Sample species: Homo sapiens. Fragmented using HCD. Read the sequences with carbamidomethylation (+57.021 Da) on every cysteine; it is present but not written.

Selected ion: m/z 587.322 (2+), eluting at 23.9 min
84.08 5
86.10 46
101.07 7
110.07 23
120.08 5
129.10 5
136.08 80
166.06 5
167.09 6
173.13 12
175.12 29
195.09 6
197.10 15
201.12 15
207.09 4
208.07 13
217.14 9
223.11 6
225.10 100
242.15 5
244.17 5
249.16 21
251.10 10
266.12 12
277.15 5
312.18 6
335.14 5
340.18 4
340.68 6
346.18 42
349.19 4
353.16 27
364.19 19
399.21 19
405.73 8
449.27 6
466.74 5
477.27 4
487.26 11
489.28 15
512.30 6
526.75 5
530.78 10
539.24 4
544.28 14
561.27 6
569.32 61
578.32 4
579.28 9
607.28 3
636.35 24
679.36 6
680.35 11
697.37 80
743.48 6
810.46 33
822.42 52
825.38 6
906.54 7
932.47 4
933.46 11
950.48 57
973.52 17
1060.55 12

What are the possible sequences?
LSYIQGLSHR [confident]

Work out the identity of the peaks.
225.10 -> internal SH; 136.08 -> immonium Y; 697.37 -> y6; 569.32 -> y5; 86.10 -> immonium L/I; 346.18 -> b3-H2O; 810.46 -> y7; 175.12 -> y1; 110.07 -> immonium H; 249.16 -> internal YI-CO; 364.19 -> b3; 399.21 -> y3; 973.52 -> y8; 201.12 -> b2; 197.10 -> internal SH-CO; 173.13 -> a2; 1060.55 -> y9; 487.26 -> y8++; 680.35 -> y6-NH3; 530.78 -> y9++; 251.10 -> internal SY; 405.73 -> y7++; 101.07 -> immonium Q; 340.68 -> y6-NH3++; 223.11 -> internal SY-CO; 449.27 -> a4; 679.36 -> y6-H2O; 312.18 -> y2; 277.15 -> internal YI; 242.15 -> internal IQ; 207.09 -> internal SH-H2O; 578.32 -> precursor-H2O++; 349.19 -> y6++; 477.27 -> b4; 340.18 -> y6-H2O++

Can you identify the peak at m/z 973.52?
m/z: 973.52 | Ion: y8 | Description: the last 8 residues (YIQGLSHR), charge 1+